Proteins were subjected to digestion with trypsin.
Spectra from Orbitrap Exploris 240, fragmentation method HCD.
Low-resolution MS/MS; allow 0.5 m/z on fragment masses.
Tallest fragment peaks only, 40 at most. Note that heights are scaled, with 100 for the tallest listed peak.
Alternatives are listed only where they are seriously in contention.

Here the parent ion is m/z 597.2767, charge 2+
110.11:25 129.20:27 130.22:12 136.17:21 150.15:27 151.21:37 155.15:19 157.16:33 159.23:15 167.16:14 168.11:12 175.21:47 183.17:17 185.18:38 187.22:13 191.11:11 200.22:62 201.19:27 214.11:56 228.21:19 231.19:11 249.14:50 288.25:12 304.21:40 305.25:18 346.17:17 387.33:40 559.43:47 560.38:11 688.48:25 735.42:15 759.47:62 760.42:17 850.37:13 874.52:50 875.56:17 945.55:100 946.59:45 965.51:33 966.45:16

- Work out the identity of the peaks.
  175.21 (y1 +R), 288.25 (y2 +L), 387.33 (y3 +V), 559.43 (y5 +GD), 688.48 (y6 +E), 759.47 (y7 +A), 874.52 (y8 +D), 945.55 (y9 +A), 249.14 (b2 +TM[Oxidation]), 157.16 (y1-H2O), 231.19 (b2-H2O), 560.38 (y5 13C), 760.42 (y7 13C), 875.56 (y8 13C), 946.59 (y9 13C)

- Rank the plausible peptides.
    TM[Oxidation]ADAEGDVLR [secure]

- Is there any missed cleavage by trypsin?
  No.

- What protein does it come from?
  Probable methylmalonate-semialdehyde/malonate-semialdehyde dehydrogenase [acylating], mitochondrial (409736, A0A7M7R454), residues 116 to 126.

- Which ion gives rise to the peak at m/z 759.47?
  m/z 759.47 = y7; the last 7 residues (AEGDVLR), charge 1+.